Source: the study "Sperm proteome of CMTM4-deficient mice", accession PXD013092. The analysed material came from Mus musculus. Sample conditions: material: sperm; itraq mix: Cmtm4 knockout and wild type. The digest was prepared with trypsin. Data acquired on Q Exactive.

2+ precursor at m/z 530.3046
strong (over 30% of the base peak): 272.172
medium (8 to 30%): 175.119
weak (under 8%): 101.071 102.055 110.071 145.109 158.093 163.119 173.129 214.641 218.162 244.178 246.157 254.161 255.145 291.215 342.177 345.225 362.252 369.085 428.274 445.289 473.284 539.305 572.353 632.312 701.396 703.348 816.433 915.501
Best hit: (+144.10)-VIANQQSR
How sure: 0.90
Alternatives: n/a
Precursor error: -0.7 ppm
Matched intensity: 15%
Cleavages seen: 4 of 7
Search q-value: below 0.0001
Protein's organism: Mus musculus
Residues the ladder does not order: N4-S7
Ions assigned: 175.12 is y1+, 816.43 is y7+, 145.11 is tag ion, 703.35 is y6+, 244.18 is b1+, 158.09 is y1-NH3+, 632.31 is y5+, 101.07 is Imm-Q